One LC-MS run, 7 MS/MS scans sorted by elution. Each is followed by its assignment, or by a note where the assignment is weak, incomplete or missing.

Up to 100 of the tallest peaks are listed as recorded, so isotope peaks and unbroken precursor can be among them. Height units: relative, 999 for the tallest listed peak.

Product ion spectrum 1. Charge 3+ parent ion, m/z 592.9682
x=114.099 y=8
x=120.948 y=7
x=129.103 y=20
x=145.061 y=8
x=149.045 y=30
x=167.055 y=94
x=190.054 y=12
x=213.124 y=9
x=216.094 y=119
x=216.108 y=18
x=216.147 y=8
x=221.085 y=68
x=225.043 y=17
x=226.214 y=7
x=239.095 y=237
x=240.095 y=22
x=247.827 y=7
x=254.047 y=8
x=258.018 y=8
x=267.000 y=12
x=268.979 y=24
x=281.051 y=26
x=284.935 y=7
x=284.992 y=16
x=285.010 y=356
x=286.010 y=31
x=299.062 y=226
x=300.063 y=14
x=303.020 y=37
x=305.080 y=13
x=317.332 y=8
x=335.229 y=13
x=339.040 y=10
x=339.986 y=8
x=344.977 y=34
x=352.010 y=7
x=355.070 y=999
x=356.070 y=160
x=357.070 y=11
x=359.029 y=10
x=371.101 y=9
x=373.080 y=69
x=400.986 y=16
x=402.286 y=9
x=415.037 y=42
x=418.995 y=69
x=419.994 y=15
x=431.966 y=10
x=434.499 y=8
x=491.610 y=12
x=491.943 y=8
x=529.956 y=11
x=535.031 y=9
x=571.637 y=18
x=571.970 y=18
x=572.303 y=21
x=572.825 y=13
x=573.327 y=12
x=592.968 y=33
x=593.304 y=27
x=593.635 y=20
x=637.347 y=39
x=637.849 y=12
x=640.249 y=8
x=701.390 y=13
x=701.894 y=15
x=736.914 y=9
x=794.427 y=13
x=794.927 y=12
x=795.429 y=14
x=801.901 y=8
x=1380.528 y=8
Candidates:
#1 (ac)-M(ox)DAKETSATDLKRPR (0.90)
PTMs: acetylation on the N-terminus and oxidation on M1; Chemical formula: C72H125N23O27S; Observed mass: 1775.883 Da; Order not shown by the fragments: T6-D10, L11-P14
Identified fragments: 335.229 y5^2, 572.825 y10^2, 637.347 y11^2, 701.390 y12^2, 736.914 y13^2, 491.610 y13^3, 794.427 y14^2, 529.956 y14^3, 190.054 b1, 305.080 b2, 801.901 b14^2, 571.637 parent-CH4SO^3, 592.968 parent^3, 491.943 y13^3 13C, 571.970 parent-CH4SO^3 13C, 572.303 parent-CH4SO^3 13C2, 573.327 y10^2 13C, 593.304 parent^3 13C, 593.635 parent^3 13C2, 637.849 y11^2 13C, 701.894 y12^2 13C, 794.927 y14^2 13C, 795.429 y14^2 13C2

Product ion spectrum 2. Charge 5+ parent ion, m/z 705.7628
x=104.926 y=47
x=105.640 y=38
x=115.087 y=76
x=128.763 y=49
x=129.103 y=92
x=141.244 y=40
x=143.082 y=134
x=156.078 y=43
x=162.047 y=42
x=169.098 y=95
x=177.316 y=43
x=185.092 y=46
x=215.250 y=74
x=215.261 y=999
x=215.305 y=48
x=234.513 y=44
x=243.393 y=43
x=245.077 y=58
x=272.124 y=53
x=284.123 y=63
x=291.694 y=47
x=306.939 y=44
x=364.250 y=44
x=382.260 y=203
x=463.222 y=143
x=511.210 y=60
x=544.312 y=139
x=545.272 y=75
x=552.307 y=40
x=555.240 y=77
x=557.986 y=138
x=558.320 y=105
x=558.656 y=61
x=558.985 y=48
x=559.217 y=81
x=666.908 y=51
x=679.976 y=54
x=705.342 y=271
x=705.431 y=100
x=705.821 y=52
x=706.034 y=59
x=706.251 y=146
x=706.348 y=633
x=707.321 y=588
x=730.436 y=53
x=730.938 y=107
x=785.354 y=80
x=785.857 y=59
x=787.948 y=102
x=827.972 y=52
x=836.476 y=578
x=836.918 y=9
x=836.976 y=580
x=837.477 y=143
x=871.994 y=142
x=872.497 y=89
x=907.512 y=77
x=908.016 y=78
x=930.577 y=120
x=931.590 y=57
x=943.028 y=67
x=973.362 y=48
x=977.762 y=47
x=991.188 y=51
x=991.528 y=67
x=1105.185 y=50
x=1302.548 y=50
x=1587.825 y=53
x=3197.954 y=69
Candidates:
#1 AAEDPAPASSSSKDSPAAAAAPDGATATKPKPPPIGPK (0.90)
PTMs: none; Chemical formula: C152H246N42O54; Observed mass: 3523.778 Da; Order not shown by the fragments: D4-A6, P7-A17, G24-K29, P30-K38
Identified fragments: 930.577 y9, 730.436 y15^2, 787.948 y16^2, 836.476 y17^2, 557.986 y17^3, 871.994 y18^2, 907.512 y19^2, 943.028 y20^2, 143.082 b2, 272.124 b3, 555.240 b6, 785.354 b17^2, 129.103 y1-H2O, 115.087 a2, 284.123 DPA internal, 558.320 y17^3 13C, 558.656 y17^3 13C2, 558.985 y17^3 13C3, 785.857 b17^2 13C, 836.976 y17^2 13C, 837.477 y17^2 13C2, 872.497 y18^2 13C, 908.016 y19^2 13C

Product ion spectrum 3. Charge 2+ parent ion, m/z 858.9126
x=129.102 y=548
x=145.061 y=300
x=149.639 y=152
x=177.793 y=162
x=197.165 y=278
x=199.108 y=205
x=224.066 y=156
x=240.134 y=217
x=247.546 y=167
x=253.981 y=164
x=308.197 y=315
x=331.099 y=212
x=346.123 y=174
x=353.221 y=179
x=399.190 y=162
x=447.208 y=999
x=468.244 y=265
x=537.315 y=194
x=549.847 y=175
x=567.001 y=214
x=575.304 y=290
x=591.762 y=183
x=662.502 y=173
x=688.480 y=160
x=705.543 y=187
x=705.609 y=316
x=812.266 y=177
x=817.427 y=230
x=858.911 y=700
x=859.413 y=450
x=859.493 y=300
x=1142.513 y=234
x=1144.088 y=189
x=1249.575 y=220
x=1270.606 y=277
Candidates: no reliable match
Observed mass: 1715.811 Da

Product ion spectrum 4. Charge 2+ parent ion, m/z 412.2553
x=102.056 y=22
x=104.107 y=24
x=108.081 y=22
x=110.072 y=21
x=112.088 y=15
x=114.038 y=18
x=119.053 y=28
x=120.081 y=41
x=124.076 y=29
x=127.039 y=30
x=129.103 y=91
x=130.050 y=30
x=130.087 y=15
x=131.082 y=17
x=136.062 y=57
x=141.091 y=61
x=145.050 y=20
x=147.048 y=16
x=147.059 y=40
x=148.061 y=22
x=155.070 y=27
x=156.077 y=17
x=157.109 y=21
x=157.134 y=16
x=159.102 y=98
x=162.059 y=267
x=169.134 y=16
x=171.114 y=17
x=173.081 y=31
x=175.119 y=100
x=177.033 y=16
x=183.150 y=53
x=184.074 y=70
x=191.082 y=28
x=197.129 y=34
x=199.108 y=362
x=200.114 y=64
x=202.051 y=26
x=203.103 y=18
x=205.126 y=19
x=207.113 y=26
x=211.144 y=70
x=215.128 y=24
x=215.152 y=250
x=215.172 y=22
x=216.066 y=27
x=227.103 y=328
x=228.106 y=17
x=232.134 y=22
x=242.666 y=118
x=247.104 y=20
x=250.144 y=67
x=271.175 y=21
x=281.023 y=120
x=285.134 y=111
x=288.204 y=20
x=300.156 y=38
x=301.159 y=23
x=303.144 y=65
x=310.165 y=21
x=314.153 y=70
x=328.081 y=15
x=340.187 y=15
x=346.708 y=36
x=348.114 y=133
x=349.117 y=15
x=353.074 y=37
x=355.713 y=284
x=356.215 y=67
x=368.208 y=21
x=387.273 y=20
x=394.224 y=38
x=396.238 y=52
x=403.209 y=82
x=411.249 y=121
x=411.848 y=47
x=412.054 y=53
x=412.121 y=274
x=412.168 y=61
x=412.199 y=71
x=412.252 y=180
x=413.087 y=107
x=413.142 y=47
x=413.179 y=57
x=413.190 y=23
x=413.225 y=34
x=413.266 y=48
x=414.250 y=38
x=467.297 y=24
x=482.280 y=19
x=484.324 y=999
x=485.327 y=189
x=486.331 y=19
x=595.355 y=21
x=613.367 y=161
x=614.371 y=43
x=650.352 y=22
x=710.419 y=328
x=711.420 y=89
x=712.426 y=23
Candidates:
#1 LPEPVIR (0.45)
#2 IPEPVIR (0.45)
Observed mass: 822.496 Da
Identified fragments for the first candidate: 175.119 y1, 288.204 y2, 387.273 y3, 484.324 y4, 242.666 y4^2, 613.367 y5, 710.419 y6, 355.713 y6^2, 211.144 b2, 340.187 b3, 157.109 y1-H2O, 271.175 y2-NH3, 467.297 y4-NH3, 595.355 y5-H2O, 346.708 y6-H2O^2, 183.150 a2, 102.056 E immonium, 112.088 R-NH3 immonium, 356.215 y6^2 13C, 485.327 y4 13C, 486.331 y4 13C2, 614.371 y5 13C, 711.420 y6 13C, 712.426 y6 13C2

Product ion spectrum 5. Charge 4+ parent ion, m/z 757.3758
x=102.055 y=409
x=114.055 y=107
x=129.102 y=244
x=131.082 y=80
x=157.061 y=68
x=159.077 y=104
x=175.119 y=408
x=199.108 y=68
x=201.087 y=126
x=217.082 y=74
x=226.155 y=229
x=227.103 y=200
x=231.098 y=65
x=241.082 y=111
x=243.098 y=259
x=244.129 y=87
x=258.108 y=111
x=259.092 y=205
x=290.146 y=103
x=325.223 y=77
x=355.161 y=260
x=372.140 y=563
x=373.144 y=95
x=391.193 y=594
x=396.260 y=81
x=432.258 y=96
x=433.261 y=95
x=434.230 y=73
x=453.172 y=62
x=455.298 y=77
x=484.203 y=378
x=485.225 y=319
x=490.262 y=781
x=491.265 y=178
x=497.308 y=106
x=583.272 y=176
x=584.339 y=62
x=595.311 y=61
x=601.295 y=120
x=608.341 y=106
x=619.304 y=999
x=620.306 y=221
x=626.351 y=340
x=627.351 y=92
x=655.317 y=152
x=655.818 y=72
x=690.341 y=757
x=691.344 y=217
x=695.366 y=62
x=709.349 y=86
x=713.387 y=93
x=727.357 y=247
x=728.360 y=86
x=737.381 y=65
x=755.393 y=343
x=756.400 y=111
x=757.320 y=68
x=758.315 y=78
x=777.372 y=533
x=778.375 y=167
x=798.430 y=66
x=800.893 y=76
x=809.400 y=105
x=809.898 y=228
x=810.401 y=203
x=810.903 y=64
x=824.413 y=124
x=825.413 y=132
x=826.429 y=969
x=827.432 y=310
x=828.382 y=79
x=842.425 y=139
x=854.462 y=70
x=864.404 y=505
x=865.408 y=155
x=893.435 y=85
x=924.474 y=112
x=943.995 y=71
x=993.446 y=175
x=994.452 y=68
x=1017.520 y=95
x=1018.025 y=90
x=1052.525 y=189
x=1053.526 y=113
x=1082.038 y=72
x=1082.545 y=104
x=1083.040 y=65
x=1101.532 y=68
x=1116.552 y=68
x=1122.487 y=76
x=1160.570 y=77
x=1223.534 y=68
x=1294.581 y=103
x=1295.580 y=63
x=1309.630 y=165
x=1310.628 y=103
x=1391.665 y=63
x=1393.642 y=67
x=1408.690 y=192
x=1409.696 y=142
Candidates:
#1 (ac)-AEEIKNVPEQEVPKVATEESSAEVTDR (0.99)
PTMs: acetylation on the N-terminus; Chemical formula: C127H208N34O51; Observed mass: 3025.474 Da; Order not shown by the fragments: K5-N6, P8-E9, Q10-E11, P13-K14
Identified fragments: 175.119 y1, 290.146 y2, 391.193 y3, 490.262 y4, 619.304 y5, 690.341 y6, 777.372 y7, 864.404 y8, 993.446 y9, 1122.487 y10, 1223.534 y11, 1294.581 y12, 1393.642 y13, 809.898 y15^2, 114.055 b1, 243.098 b2, 372.140 b3, 485.225 b4, 727.357 b6, 826.429 b7, 1052.525 b9, 1309.630 b11, 655.317 b11^2, 1408.690 b12, 1017.520 b18^2, 1082.038 b19^2, 601.295 y5-H2O, 800.893 y15-H2O^2, 595.311 b5-H2O, 709.349 b6-H2O, 809.400 b7-NH3, 1391.665 b12-NH3, 943.995 b17-H2O^2, 1116.552 b20-H2O^2, 1160.570 b21-NH3^2, 798.430 a7, 131.082 SA-CO internal, 159.077 SA internal, 199.108 PE-CO internal, 201.087 AE internal, 217.082 ES internal, 226.155 PK internal, 227.103 PE internal, 231.098 TE internal, 241.082 EE-H2O internal, 258.108 EQ internal, 259.092 EE internal, 325.223 VPK internal, 355.161 PEQ internal, 396.260 PKVA internal, 455.298 IKNV internal, 484.203 PEQE internal, 497.308 PKVAT internal, 583.272 PEQEV internal, 626.351 PKVATE internal, 102.055 E immonium, 373.144 b3 13C, 491.265 y4 13C, 620.306 y5 13C, 627.351 PKVATE internal 13C, 655.818 b11^2 13C, 691.344 y6 13C, 728.360 b6 13C, 778.375 y7 13C, 810.401 y15^2 13C, 810.903 y15^2 13C2, 827.432 b7 13C, 865.408 y8 13C, 994.452 y9 13C, 1018.025 b18^2 13C, 1053.526 b9 13C, 1082.545 b19^2 13C, 1083.040 b19^2 13C2, 1295.580 y12 13C, 1310.628 b11 13C, 1409.696 b12 13C

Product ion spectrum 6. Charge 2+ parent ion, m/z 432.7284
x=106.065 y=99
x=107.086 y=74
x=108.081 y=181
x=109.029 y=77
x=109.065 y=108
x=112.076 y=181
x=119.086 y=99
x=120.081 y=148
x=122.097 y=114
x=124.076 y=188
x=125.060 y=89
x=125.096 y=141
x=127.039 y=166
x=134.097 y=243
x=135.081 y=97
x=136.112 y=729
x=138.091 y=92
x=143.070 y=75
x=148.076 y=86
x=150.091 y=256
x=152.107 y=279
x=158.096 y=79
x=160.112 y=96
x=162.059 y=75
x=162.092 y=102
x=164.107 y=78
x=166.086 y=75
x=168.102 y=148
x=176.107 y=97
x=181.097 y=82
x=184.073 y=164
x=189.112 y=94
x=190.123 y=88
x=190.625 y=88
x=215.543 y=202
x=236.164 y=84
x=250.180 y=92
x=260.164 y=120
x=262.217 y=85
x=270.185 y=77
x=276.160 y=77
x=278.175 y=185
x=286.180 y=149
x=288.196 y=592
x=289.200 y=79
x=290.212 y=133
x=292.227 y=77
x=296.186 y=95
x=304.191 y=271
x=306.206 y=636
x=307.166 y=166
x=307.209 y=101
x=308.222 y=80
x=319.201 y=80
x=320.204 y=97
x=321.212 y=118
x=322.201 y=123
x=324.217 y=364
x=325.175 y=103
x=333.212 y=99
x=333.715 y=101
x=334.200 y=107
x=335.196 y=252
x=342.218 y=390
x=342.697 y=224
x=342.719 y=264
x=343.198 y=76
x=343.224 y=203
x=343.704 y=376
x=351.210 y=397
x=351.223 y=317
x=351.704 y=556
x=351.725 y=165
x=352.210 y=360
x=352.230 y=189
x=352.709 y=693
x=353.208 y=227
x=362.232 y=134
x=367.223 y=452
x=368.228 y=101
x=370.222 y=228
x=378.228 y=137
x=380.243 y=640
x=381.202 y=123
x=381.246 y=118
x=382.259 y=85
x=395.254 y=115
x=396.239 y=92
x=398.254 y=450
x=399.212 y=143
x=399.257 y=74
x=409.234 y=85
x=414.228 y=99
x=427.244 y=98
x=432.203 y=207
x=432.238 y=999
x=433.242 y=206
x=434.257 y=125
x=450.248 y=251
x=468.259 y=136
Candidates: unassigned
Observed mass: 863.442 Da

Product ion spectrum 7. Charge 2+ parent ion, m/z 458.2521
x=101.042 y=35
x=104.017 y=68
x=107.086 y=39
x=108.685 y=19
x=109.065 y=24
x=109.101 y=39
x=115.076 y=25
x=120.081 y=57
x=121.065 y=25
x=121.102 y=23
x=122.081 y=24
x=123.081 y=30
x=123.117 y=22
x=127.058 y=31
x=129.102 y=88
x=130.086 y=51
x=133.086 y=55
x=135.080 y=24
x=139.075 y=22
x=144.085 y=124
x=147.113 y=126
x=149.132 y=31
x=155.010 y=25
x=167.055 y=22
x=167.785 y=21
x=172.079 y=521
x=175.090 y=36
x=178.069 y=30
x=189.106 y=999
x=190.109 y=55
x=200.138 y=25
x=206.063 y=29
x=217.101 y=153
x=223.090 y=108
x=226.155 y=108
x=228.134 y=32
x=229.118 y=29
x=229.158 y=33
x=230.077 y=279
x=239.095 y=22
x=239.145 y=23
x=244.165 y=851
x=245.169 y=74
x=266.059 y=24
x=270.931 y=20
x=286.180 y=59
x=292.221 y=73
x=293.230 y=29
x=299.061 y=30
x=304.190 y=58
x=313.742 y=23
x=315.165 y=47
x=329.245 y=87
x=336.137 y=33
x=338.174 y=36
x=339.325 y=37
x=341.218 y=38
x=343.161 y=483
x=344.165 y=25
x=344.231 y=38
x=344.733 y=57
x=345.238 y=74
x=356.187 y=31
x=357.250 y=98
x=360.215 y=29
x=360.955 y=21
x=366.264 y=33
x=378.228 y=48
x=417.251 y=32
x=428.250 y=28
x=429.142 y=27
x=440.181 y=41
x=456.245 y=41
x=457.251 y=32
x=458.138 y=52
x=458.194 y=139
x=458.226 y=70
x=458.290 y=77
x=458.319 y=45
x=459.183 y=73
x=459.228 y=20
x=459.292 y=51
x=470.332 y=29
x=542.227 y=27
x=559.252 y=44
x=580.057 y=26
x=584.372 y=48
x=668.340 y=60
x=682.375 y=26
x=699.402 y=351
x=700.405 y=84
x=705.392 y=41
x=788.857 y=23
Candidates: no reliable match
Observed mass: 914.490 Da

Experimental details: This one is from Arabidopsis thaliana. Sample details: strain: Col-0; material: leaf (rosette); genotype: wild type; time: 6 weeks; extract: TCA/acetone extract, SCX peptide enrichment. Enzymatic digestion was performed using trypsin. The mass spectrometer used for acquisition was Q Exactive HF-X.